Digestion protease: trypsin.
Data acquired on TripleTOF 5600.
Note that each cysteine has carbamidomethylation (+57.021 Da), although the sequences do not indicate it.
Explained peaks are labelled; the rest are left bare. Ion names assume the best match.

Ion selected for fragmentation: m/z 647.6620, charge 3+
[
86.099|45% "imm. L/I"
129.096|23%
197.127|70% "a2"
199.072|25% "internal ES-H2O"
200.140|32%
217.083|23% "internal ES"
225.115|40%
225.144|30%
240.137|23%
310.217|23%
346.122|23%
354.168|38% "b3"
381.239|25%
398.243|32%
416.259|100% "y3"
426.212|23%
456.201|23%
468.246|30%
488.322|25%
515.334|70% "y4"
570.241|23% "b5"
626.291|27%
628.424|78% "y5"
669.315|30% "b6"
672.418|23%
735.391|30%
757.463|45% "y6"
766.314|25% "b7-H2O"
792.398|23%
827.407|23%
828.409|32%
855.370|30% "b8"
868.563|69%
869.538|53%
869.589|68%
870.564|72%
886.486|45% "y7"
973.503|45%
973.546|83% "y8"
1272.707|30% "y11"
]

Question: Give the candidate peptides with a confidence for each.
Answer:
- (pyro)-QLEESVDALSEELVQLR [almost certain]

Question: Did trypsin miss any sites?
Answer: No missed sites.

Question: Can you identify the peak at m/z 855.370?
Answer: mz=855.370; ion=b8; description=the first 8 residues (QLEESVDA), charge 1+

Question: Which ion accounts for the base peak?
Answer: The ion y3 accounts for m/z 416.259: the last 3 residues (QLR), charge 1+.

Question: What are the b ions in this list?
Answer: b3, b5, b6 and b8.